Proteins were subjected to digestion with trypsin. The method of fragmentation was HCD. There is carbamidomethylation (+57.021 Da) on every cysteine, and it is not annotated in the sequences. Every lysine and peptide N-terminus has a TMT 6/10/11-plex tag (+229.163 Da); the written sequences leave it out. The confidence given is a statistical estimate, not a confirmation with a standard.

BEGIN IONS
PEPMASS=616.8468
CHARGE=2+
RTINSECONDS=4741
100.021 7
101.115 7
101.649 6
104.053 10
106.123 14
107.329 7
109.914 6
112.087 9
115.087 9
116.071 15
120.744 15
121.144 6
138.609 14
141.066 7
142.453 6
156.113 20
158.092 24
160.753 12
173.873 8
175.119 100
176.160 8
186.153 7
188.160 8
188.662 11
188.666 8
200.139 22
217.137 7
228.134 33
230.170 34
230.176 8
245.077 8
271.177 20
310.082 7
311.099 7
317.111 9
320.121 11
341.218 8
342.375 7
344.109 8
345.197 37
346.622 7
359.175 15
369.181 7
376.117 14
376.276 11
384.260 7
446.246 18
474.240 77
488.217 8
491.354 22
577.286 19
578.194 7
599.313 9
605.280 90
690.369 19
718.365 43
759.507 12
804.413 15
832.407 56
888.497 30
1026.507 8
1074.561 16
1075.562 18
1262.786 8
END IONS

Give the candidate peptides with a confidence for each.
1. DEMLNIIR - very high, 99%

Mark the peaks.
175.119: y1 +R
888.497: y7
345.197: b1 +D
474.240: b2 +E
605.280: b3 +M
718.365: b4 +L
832.407: b5 +N
158.092: y1-NH3
271.177: y2-NH3
384.260: y3-NH3
446.246: a2
577.286: a3
690.369: a4
804.413: a5
200.139: int. LN-CO
228.134: int. LN
341.218: int. LNI
359.175: int. MLN
488.217: int. EMLN
104.053: M immonium
112.087: R-NH3 immonium
230.170: whole tag

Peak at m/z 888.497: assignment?
m/z 888.497 represents y7, namely the last 7 residues (EMLNIIR), charge 1+.

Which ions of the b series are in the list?
b1, b2, b3, b4 and b5.